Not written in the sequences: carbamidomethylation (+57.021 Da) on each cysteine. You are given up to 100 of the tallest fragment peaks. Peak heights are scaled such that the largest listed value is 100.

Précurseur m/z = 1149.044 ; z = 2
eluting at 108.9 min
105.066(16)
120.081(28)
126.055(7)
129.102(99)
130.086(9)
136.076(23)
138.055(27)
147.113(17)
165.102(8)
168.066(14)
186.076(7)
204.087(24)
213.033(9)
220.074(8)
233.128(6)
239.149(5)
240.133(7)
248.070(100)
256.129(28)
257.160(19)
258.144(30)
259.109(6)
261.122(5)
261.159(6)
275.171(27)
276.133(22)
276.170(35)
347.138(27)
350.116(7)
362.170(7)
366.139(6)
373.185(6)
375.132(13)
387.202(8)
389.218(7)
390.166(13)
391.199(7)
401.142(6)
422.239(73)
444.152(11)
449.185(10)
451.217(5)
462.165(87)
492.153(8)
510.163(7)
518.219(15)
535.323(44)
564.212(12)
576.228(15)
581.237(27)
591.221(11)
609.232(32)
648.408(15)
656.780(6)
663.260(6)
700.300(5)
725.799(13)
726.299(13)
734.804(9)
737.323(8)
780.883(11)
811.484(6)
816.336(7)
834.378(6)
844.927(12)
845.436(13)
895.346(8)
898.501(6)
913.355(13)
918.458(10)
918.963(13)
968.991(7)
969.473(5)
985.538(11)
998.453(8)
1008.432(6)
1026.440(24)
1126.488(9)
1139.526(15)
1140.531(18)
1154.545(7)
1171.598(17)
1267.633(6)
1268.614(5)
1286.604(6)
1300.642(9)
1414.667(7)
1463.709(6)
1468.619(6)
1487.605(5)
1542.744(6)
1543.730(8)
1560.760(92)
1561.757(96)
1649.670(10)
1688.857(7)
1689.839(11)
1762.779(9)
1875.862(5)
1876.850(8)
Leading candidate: SCVDFKPYEGESSYIIFQK
Est. probability: 99%
Modifications: only the fixed ones
Formula: C105H153N23O33S
Theoretical neutral mass: 2296.0722 Da
Share of listed intensity explained: 76%
Backbone bonds with an ion: 15 of 18
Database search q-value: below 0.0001
Protein's organism: Mus musculus
Observed mass: 2296.073 Da
Residues whose order the peaks leave open: S1-C2, G10-E11, S13-Y14
Ions assigned:
immonium F	120.081
y_1-H2O+	129.102
y_1-NH3+	130.086
immonium Y	136.076
y_1+	147.113
a_2+	220.074
int PY-CO	233.128
b_2+	248.070
y_2-H2O+	257.160
y_2-NH3+	258.144
int PY	261.122
int IF	261.159
y_2+	275.171
int FQ	276.133
int FK	276.170
b_3+	347.138
int VDF	362.170
int CVD	375.132
int KPY	389.218
int PYE	390.166
int DFK	391.199
y_3+	422.239
b_4-H2O+	444.152
int SSYI	451.217
b_4+	462.165
y_4+	535.323
int PYEGE	576.228
a_5+	581.237
b_5-H2O+	591.221
b_5+	609.232
y_5+	648.408
b_11++	656.780
int PYEGES	663.260
b_12++	700.300
b_13-H2O++	734.804
b_6+	737.323
y_13++	780.883
b_14-H2O++	816.336
b_7+	834.378
y_14++	844.927
y_14++ isotope	845.436
y_7+	898.501
y_15++	918.458
y_15++ isotope	918.963
y_8+	985.538
b_9+	1126.488
precursor-NH3++	1140.531
y_10+	1171.598
y_11+	1300.642
y_12+	1463.709
b_13-H2O+	1468.619
y_13-H2O+	1542.744
y_13-NH3+	1543.730
y_13+	1560.760
y_13+ isotope	1561.757
b_14+	1649.670
y_14+	1688.857
b_15+	1762.779
b_16+	1875.862
b_16+ isotope	1876.850

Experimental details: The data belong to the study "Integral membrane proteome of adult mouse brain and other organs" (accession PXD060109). The sample comes from Mus musculus. Sample conditions: genotype: wild type; material: kidney; extract: integral membrane fraction (carbonate-extracted); time: adult. The protease here was trypsin.